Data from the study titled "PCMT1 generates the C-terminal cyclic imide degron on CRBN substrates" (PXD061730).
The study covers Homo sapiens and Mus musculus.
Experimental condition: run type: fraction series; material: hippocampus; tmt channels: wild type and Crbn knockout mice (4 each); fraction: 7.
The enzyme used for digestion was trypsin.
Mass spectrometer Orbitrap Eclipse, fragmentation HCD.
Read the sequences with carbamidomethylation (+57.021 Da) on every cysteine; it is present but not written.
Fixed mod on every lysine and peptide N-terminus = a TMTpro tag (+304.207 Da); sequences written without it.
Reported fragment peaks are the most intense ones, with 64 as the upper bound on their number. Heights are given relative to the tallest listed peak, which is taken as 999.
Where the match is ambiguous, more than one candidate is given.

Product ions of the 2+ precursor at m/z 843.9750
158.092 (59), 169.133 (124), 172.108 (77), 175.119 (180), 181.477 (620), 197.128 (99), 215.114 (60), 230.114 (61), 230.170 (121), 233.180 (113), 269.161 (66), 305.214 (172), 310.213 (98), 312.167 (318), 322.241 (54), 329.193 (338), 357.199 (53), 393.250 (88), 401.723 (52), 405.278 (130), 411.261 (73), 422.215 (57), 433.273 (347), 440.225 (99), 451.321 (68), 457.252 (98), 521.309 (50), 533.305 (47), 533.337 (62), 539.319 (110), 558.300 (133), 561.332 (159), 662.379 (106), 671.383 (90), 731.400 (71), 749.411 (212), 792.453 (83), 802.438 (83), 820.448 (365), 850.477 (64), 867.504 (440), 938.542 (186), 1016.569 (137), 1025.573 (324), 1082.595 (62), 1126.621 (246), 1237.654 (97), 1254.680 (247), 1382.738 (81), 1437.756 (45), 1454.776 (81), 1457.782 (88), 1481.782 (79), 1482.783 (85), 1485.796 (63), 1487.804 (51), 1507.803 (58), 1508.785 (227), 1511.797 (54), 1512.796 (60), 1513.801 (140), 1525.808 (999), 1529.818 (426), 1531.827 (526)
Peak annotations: y1-NH3 at 158.09; int. PV-CO at 169.13; y1 at 175.12; int. PV at 197.13; y2-NH3 at 215.11; int. QT at 230.11; cleaved tag at 305.21; int. PVL at 310.21; y3-NH3 at 312.17; y3 at 329.19; a1 at 405.28; int. PVLT at 411.26; b1 at 433.27; y4-NH3 at 440.23; y4 at 457.25; a2 at 533.34; int. PVLTQ at 539.32; y5 at 558.30; b2 at 561.33; b3 at 662.38; y6 at 671.38; b4-H2O at 731.40; b4 at 749.41; a5 at 792.45; b5-H2O at 802.44; b5 at 820.45; y8-NH3 at 850.48; y8 at 867.50; y9 at 938.54; b7 at 1016.57; y10 at 1025.57; y11 at 1126.62; y12-NH3 at 1237.65; y12 at 1254.68
Peptide: QQTSAPVLTQPGR - 0.99
Modifications: only the fixed ones
Elemental formula: C66[13C]7H124N20[15N]2O23
Calculated monoisotopic mass: 1685.9385 Da
Mass error: -1.8 ppm
Matched intensity: 54%
Backbone bonds with an ion: 10 of 12
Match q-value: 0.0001
Observed mass: 1685.935 Da